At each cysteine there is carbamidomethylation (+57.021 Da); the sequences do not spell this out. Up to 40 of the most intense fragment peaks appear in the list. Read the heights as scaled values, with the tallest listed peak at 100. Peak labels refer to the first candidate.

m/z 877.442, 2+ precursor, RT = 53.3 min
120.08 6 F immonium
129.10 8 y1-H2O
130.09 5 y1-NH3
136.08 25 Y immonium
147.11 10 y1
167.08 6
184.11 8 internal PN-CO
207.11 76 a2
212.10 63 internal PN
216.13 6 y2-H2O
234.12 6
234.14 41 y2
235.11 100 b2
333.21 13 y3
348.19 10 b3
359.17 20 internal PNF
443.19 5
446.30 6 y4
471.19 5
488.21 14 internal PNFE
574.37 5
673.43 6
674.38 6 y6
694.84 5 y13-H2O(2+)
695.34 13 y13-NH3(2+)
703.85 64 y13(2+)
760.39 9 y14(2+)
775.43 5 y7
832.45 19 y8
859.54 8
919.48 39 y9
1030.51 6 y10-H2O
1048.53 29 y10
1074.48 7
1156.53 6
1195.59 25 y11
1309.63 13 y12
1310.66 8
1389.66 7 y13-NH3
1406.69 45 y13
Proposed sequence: AYIPNFESGTNNLVSK
Estimated confidence: 0.99
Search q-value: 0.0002
From protein: EGF-like domain-containing protein (LRP2, A0ABI8A380)
Position in protein: 4116-4131
Observed mass: 1752.869 Da
Order taken from the database: A1-Y2

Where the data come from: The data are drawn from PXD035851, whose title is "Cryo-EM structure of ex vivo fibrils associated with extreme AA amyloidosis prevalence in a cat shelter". Sample from Felis catus. Sample details: strain: domestic short hair; material: kidney; health: AA amyloidosis with renal failure; setting: animal shelter. Protease used: trypsin. The measurements used Q Exactive as the mass spectrometer and HCD for fragmentation.